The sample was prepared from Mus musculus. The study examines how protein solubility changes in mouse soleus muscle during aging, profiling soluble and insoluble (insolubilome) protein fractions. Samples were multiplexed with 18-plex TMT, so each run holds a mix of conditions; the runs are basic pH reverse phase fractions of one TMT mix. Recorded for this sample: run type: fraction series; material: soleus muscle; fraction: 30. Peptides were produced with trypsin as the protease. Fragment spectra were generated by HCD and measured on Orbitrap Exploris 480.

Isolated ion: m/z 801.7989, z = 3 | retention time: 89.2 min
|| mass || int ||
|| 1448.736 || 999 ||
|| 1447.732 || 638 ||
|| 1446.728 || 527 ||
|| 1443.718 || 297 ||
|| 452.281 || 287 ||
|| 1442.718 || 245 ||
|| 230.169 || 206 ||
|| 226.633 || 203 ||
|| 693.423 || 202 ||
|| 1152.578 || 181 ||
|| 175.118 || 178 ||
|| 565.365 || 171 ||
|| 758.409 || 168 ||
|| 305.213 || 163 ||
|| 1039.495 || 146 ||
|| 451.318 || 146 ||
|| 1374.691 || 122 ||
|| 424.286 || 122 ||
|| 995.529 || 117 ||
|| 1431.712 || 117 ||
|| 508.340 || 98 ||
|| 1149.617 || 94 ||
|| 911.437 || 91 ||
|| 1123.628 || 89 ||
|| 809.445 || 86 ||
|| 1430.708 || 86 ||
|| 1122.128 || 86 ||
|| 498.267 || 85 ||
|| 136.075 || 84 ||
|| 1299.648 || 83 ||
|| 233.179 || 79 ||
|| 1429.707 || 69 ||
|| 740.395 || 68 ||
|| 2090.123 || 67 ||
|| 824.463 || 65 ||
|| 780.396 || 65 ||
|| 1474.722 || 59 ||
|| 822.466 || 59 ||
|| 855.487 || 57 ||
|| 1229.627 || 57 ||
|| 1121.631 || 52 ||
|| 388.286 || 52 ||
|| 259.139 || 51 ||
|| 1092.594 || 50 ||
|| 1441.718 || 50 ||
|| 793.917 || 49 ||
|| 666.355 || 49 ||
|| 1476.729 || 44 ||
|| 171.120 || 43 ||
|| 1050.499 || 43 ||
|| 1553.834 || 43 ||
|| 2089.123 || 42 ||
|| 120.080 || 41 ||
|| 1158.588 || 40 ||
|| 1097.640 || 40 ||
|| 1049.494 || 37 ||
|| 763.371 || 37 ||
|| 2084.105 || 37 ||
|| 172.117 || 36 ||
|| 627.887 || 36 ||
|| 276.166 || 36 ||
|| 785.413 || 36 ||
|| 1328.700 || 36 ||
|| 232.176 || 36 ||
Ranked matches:
#1 (+304.21)-FLQEK(+304.21)GPSVDWGK(+304.21): confident
Mods: a TMTpro tag on the N-terminus, a TMTpro tag on K5 and a TMTpro tag on K13
Molecular formula: C93[13C]21H178N20[15N]6O29
Calculated monoisotopic mass: 2402.3780 Da
Mass error: -1.3 ppm
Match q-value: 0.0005
Observed mass: 2402.375 Da
Stretches of unproven order: P7-V9
Fragment matches: immonium F 120.080, cleaved tag 305.213, a1+ 424.286, y1+ 451.318, b1+ 452.281, y2+ 508.340, b2+ 565.365, b5++ 627.887, b3+ 693.423, y4+ 809.445, b4+ 822.466, b10++ 855.487, y7+ 1092.594, y8+ 1149.617